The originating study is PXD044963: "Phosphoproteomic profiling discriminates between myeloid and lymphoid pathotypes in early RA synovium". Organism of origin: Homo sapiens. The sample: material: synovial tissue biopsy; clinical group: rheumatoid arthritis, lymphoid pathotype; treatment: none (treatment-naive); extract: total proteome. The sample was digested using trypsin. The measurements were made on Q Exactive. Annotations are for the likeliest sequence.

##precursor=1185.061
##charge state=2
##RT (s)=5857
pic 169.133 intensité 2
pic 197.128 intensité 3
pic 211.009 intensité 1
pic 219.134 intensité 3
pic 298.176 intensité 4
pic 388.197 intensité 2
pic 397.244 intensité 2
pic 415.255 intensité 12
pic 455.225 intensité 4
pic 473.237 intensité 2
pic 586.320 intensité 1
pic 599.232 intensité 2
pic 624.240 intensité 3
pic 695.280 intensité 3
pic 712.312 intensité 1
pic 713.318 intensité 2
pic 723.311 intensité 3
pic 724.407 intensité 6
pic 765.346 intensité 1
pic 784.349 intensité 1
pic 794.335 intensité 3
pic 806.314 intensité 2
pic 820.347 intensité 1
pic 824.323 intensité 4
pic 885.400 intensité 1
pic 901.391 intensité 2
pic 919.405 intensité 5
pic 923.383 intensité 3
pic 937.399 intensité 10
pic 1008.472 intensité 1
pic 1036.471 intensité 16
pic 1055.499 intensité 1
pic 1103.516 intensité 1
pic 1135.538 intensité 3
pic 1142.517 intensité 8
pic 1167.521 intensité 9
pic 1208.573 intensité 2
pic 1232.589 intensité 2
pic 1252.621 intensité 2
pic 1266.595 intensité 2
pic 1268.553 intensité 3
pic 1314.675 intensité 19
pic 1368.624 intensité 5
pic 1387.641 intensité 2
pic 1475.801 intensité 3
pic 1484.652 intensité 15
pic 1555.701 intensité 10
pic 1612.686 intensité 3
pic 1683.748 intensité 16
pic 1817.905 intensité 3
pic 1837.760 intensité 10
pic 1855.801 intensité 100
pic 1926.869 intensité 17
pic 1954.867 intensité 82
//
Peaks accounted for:
mz,ion
219.134,y2
415.255,y4
1208.573,y12
820.347,b7
919.405,b8
1232.589,b11
1484.652,b13
1555.701,b14
1683.748,b15
1855.801,b17
1954.867,b18
397.244,y4-H2O
1055.499,y20-NH3(2+)
901.391,b8-H2O
1837.760,b17-H2O
1926.869,a18
169.133,internal VP-CO
197.128,internal VP
298.176,internal PVT
Leading candidate: LESEETMVLEAHDAQGDVPVTV
Confidence: fairly high, 90%
Alternative assignments: none in contention
Modified residues: none | Molecular formula: C100H161N25O39S | Calculated monoisotopic mass: 2368.1104 Da | Explained intensity: 68% | Bond coverage: 10 of 21 | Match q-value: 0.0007 | Protein match: Complement C3 (C3, P01024) | Organism: Homo sapiens | Observed mass: 2368.107 Da | Peptide ends: one end was not made by the enzyme